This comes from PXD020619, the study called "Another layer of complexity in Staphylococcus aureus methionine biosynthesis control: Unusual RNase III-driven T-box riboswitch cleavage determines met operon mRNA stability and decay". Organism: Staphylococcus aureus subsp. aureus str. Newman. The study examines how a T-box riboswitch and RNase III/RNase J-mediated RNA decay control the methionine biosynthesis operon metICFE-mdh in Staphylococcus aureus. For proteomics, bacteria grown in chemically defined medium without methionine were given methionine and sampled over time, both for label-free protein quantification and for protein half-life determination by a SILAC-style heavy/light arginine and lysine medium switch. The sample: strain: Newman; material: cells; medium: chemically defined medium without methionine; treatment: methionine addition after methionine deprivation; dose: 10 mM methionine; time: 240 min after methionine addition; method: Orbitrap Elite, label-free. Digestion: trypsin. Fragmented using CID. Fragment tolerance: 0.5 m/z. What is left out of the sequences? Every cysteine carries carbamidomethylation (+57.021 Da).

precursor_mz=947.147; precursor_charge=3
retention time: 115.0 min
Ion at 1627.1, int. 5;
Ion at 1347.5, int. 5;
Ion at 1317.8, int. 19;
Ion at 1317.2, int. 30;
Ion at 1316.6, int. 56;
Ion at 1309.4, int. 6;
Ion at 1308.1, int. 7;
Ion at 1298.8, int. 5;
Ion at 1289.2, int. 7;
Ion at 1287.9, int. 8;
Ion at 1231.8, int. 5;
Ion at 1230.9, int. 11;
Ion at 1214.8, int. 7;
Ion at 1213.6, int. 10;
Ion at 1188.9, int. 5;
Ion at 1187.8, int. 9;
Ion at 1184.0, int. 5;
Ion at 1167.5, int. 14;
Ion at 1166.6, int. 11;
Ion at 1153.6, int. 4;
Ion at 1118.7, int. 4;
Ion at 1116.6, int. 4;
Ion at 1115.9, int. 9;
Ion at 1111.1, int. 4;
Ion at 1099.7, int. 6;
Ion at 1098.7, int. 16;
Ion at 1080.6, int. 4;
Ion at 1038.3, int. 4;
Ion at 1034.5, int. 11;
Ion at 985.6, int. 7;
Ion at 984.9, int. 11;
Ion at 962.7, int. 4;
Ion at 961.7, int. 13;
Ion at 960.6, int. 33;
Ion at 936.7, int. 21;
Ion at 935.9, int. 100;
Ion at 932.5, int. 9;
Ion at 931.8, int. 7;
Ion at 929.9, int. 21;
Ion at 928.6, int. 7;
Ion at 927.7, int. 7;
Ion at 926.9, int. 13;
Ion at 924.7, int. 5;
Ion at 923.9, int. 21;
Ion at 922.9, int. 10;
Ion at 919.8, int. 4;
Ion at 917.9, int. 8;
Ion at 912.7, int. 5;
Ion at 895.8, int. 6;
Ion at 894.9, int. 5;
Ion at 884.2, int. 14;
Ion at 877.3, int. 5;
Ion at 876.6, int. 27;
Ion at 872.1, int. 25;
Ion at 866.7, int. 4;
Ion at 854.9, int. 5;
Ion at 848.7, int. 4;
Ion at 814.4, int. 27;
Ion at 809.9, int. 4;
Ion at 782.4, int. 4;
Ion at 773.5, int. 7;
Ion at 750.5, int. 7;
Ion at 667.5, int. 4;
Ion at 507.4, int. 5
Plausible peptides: {"AHGNETYVLLN(+0.98)NTSHNIPLGWFNVK": 0.65, "AHGNETYVLLNNTSHN(+0.98)IPLGWFNVK": 0.20, "AHGNETYVLLNN(+0.98)TSHNIPLGWFNVK": 0.10}
Localization is not certain.
Observed mass: 2838.419 Da
Matched peaks (top candidate):
Ion at 1627.1, int. 5 y14;
Ion at 1347.5, int. 5 ?;
Ion at 1317.8, int. 19 ?;
Ion at 1317.2, int. 30 ?;
Ion at 1316.6, int. 56 y23^2;
Ion at 1309.4, int. 6 ?;
Ion at 1308.1, int. 7 ?;
Ion at 1298.8, int. 5 ?;
Ion at 1289.2, int. 7 ?;
Ion at 1287.9, int. 8 y22^2;
Ion at 1231.8, int. 5 ?;
Ion at 1230.9, int. 11 y21^2;
Ion at 1214.8, int. 7 b11 13C;
Ion at 1213.6, int. 10 b11;
Ion at 1188.9, int. 5 y10 13C;
Ion at 1187.8, int. 9 y10;
Ion at 1184.0, int. 5 ?;
Ion at 1167.5, int. 14 b21^2;
Ion at 1166.6, int. 11 y20^2;
Ion at 1153.6, int. 4 ?;
Ion at 1118.7, int. 4 ?;
Ion at 1116.6, int. 4 ?;
Ion at 1115.9, int. 9 y19^2;
Ion at 1111.1, int. 4 ?;
Ion at 1099.7, int. 6 b10 13C;
Ion at 1098.7, int. 16 b10;
Ion at 1080.6, int. 4 b10-H2O;
Ion at 1038.3, int. 4 ?;
Ion at 1034.5, int. 11 y18^2;
Ion at 985.6, int. 7 ?;
Ion at 984.9, int. 11 y17^2;
Ion at 962.7, int. 4 ?;
Ion at 961.7, int. 13 y8 13C;
Ion at 960.6, int. 33 y8;
Ion at 936.7, int. 21 ?;
Ion at 935.9, int. 100 ?;
Ion at 932.5, int. 9 ?;
Ion at 931.8, int. 7 ?;
Ion at 929.9, int. 21 ?;
Ion at 928.6, int. 7 ?;
Ion at 927.7, int. 7 ?;
Ion at 926.9, int. 13 ?;
Ion at 924.7, int. 5 ?;
Ion at 923.9, int. 21 y24^3;
Ion at 922.9, int. 10 ?;
Ion at 919.8, int. 4 ?;
Ion at 917.9, int. 8 ?;
Ion at 912.7, int. 5 ?;
Ion at 895.8, int. 6 ?;
Ion at 894.9, int. 5 ?;
Ion at 884.2, int. 14 b16^2;
Ion at 877.3, int. 5 ?;
Ion at 876.6, int. 27 ?;
Ion at 872.1, int. 25 ?;
Ion at 866.7, int. 4 ?;
Ion at 854.9, int. 5 ?;
Ion at 848.7, int. 4 ?;
Ion at 814.4, int. 27 y14^2;
Ion at 809.9, int. 4 ?;
Ion at 782.4, int. 4 ?;
Ion at 773.5, int. 7 b7;
Ion at 750.5, int. 7 y6;
Ion at 667.5, int. 4 ?;
Ion at 507.4, int. 5 y4